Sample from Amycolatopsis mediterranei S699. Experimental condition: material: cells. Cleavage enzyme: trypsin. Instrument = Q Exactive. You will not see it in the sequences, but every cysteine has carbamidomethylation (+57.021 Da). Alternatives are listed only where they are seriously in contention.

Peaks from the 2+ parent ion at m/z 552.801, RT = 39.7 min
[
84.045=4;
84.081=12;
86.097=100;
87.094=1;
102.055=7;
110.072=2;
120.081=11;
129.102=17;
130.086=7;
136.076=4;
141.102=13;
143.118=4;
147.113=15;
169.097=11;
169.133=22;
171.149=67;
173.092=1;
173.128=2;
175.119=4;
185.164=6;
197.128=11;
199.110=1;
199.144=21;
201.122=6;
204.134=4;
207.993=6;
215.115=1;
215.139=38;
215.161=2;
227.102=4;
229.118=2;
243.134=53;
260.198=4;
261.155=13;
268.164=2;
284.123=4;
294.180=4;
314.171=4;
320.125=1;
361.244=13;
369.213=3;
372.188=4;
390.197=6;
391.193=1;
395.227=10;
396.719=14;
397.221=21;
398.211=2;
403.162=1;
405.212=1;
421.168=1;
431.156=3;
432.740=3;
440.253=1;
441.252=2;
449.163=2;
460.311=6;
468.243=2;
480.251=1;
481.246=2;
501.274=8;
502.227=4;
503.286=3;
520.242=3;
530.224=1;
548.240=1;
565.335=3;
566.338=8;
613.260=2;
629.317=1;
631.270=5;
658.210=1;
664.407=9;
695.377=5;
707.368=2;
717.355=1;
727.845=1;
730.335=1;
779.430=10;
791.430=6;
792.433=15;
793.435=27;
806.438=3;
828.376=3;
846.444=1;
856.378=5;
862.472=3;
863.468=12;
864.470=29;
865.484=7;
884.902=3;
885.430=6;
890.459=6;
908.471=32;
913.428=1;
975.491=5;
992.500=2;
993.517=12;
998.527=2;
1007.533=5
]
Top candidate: IEAPEGITFK (prob. 99%)
PTMs: none
Chemical formula: C51H81N11O16
Monoisotopic mass: 1103.5863 Da
Explained intensity: 35%
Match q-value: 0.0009
Species: Amycolatopsis mediterranei
Observed mass: 1103.587 Da
Order taken from the database: I1-E2, P4-E5, G6-I7
Matched peaks:
86.097  imm(L/I)
243.134  b2
215.139  a2
129.102  y1-H2O
147.113  y1
84.081  imm(K-NH3)
120.081  imm(F)
395.227  y3
130.086  y1-NH3
102.055  imm(E)
791.430  y7
284.123  internal-PEG
84.045  imm(E-H2O)
314.171  b3
294.180  y2
565.335  y5
862.472  y8